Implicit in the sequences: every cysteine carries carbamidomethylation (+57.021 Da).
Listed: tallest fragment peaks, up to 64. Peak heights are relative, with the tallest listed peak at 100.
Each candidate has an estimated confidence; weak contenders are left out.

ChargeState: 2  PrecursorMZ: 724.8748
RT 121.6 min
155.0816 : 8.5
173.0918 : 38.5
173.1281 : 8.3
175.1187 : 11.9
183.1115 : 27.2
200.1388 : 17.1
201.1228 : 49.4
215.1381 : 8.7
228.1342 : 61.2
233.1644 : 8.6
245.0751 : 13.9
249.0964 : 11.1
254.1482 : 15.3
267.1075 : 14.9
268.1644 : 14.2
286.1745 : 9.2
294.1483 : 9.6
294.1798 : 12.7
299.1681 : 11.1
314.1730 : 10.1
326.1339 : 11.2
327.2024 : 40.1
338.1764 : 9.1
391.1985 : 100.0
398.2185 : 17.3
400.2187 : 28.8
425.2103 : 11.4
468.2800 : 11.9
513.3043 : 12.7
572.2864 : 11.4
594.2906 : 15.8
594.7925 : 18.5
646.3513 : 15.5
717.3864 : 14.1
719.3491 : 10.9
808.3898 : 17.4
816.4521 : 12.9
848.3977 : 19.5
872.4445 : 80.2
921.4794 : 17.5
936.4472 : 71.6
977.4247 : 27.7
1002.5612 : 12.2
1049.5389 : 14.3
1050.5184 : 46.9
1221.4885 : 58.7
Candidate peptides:
- ATLNLPETAFPM[Oxidation]K (firm, 99%)
Chemical formula: C65H105N15O20S | Precursor mass error: -2.1 ppm | Organism: Pseudomonas aeruginosa | Observed mass: 1447.735 Da
Ions assigned:
* 391.1985 = y3
* 872.4445 = y8-CH4SO
* 936.4472 = y8
* 327.2024 = y3-CH4SO
* 173.0918 = b2
* 400.2187 = b4
* 646.3513 = y6-CH4SO
* 1049.5389 = y9
* 268.1644 = b3-H2O
* 513.3043 = b5
* 294.1483 = y2
* 286.1745 = b3
* 155.0816 = b2-H2O

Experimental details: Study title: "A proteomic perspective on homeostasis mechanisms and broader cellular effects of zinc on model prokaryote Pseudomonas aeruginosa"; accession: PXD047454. The specimen is from Pseudomonas aeruginosa PAO1. enzyme=trypsin. Measured on Q Exactive.